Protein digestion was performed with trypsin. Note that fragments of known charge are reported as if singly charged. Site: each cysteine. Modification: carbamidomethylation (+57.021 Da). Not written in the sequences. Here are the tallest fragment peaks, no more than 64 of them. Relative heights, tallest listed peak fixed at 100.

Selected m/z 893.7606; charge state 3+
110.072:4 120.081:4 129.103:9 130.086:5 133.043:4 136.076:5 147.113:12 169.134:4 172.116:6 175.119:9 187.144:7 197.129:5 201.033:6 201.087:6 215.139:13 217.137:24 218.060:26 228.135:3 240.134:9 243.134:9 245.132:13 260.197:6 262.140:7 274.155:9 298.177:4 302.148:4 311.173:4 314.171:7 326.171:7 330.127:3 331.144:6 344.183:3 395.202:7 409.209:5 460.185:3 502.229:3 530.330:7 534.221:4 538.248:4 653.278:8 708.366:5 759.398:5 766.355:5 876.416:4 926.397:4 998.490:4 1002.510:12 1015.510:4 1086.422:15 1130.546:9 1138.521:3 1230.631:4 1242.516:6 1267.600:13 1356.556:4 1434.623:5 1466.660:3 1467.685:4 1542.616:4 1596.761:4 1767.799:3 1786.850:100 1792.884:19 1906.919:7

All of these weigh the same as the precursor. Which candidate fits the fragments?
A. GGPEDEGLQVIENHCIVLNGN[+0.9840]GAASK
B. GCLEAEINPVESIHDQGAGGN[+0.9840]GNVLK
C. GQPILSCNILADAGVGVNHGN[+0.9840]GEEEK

B
Matches (b and y ions) = 1 for A, 13 for B and 1 for C.

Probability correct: 0.95
What each peak is: 110.072 imm(H) | 129.103 y1-18 | 130.086 y1-17 | 133.043 imm(C(cam)) | 147.113 y1 | 218.060 b2 | 260.197 y2 | 311.173 internal NPV | 314.171 internal LEA | 326.171 internal PVE | 330.127 internal EAE | 331.144 b3 | 460.185 b4 | 530.330 y5 | 759.398 y8 | 766.355 b14-18^2 | 998.490 y11-17 | 1015.510 y11 | 1130.546 y12 | 1267.600 y13 | 1596.761 y16 | 1792.884 y18 | 1906.919 y19